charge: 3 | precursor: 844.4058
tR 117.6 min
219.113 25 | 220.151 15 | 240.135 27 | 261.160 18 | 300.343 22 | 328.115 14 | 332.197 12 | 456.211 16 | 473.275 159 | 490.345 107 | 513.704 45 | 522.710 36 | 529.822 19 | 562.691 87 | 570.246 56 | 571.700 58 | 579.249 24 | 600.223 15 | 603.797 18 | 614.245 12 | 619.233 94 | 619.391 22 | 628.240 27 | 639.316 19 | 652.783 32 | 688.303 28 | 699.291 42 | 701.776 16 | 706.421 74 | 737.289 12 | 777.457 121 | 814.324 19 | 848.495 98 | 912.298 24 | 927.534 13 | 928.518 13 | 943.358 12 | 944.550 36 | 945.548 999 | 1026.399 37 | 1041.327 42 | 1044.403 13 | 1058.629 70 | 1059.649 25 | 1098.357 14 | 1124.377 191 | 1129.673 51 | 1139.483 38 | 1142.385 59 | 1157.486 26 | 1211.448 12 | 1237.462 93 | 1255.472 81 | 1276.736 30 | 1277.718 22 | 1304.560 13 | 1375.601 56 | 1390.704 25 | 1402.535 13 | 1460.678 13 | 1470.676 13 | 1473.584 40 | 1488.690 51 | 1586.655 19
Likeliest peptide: R(+6.02)GS(+79.97)SGS(+79.97)VDETLFALPAASEPVIR(+6.02), toss-up, 40%; or R(+6.02)GSS(+79.97)GS(+79.97)VDETLFALPAASEPVIR(+6.02), long shot, 35%; or R(+6.02)GS(+79.97)S(+79.97)GSVDETLFALPAASEPVIR(+6.02), long shot, 25%
Species: Homo sapiens
Marked peaks (top candidate):
219.113: FA internal
220.151: b2
240.135: PAA internal
261.160: LF internal
332.197: LFA internal
456.211: PAASE internal
473.275: y9^2
490.345: y4
522.710: b10-98^2
529.822: y10^2
562.691: b10-18^2
571.700: b10^2
579.249: b11-98^2
600.223: b6-98
619.233: b11-18^2
619.391: y5
628.240: b11^2
652.783: b12-98^2
688.303: b13-98^2
699.291: b7-98
701.776: b12^2
706.421: y6
737.289: b13^2
777.457: y7
814.324: b8-98
848.495: y8
912.298: b8
927.534: y9-18
928.518: y9-17
943.358: b9-98
945.548: y9
1041.327: b9
1044.403: b10-98
1058.629: y10
1124.377: b10-18
1129.673: y11
1142.385: b10
1157.486: b11-98
1237.462: b11-18
1255.472: b11
1276.736: y12
1304.560: b12-98
1375.601: b13-98
1402.535: b12
1473.584: b13
1488.690: b14-98
1586.655: b14

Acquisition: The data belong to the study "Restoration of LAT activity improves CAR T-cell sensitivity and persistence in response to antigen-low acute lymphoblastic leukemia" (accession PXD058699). organism=Homo sapiens. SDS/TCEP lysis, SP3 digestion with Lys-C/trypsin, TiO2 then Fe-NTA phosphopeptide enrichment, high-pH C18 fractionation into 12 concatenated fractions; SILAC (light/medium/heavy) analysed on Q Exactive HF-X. The enzyme used for digestion was trypsin. How were the spectra acquired? On Q Exactive HF-X, using HCD.